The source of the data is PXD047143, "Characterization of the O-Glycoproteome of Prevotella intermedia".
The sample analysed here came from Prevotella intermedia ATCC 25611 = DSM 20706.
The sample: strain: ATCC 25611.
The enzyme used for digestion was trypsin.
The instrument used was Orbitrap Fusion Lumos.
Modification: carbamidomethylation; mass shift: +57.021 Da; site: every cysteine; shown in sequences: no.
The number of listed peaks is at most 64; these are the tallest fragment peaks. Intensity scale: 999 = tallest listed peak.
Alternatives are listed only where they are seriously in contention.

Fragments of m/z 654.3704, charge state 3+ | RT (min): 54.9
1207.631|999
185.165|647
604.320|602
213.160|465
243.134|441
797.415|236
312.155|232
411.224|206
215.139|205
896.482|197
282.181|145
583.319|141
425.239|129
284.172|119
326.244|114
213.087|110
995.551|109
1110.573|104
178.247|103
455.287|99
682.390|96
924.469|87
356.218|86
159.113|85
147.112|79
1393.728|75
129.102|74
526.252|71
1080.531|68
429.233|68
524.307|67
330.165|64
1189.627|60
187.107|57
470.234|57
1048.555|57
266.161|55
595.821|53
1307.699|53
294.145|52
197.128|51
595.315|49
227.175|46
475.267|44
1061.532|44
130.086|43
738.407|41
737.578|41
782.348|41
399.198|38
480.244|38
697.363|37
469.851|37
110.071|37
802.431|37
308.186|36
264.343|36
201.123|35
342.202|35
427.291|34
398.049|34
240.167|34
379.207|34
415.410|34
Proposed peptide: VILEISVPDVVDVLADHK
Match probability: 99%
Formula: C89H149N21O28
Calculated mass: 1960.0881 Da
Matched intensity: 83%
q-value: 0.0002
Precursor neutral mass: 1960.089 Da
Residues whose order the peaks leave open: V1-I2, S6-V7
What each peak is:
1207.631|999 "y11"
185.165|647 "a2"
604.320|602 "y11²⁺"
213.160|465 "b2"
243.134|441 "internal LE"
797.415|236 "y7"
312.155|232 "internal VPD"
411.224|206 "internal VPDV"
215.139|205 "internal LE-CO"
896.482|197 "y8"
282.181|145 "?"
583.319|141 "y5"
425.239|129 "?"
284.172|119 "y2"
326.244|114 "b3"
213.087|110 "internal PD"
995.551|109 "y9"
1110.573|104 "y10"
178.247|103 "?"
455.287|99 "b4"
682.390|96 "y6"
924.469|87 "?"
356.218|86 "internal ILE"
159.113|85 "internal SV-CO"
147.112|79 "y1"
1393.728|75 "y13"
129.102|74 "y1-H2O"
526.252|71 "internal PDVVD"
1080.531|68 "?"
429.233|68 "internal EISV"
524.307|67 "?"
330.165|64 "internal EIS"
1189.627|60 "y11-H2O"
187.107|57 "internal SV"
470.234|57 "y4"
1048.555|57 "?"
266.161|55 "y2-H2O"
595.821|53 "y11-H2O²⁺ 13C"
1307.699|53 "?"
294.145|52 "?"
197.128|51 "internal VP"
595.315|49 "y11-H2O²⁺"
227.175|46 "internal IL"
475.267|44 "?"
1061.532|44 "?"
130.086|43 "y1-NH3"
738.407|41 "?"
737.578|41 "?"
782.348|41 "?"
399.198|38 "y3"
480.244|38 "?"
697.363|37 "y13²⁺"
469.851|37 "?"
110.071|37 "H immonium"
802.431|37 "?"
308.186|36 "?"
264.343|36 "?"
201.123|35 "internal IS"
342.202|35 "?"
427.291|34 "a4"
398.049|34 "?"
240.167|34 "?"
379.207|34 "?"
415.410|34 "?"